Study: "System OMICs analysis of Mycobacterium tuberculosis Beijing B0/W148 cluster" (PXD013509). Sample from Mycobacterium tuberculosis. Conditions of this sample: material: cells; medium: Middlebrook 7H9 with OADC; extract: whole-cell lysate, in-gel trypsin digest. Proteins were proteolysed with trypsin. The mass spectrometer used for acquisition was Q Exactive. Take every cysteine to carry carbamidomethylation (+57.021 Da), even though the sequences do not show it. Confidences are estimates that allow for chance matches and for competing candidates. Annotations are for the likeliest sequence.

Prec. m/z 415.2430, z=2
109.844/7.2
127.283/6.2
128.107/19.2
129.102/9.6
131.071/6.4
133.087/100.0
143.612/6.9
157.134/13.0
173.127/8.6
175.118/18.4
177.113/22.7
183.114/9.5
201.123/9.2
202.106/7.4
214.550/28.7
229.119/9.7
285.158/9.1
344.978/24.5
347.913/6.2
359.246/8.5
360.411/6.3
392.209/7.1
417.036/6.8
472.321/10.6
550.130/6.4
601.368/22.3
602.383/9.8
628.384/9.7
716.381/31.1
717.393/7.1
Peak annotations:
175.118	y1
201.123	a2
229.119	b2
359.246	y3
472.321	y4
601.368	y5
716.381	y6
Possible identities:
1. IDELIAR - 60%
2. IDELLAR - 35%
Precursor neutral mass: 828.471 Da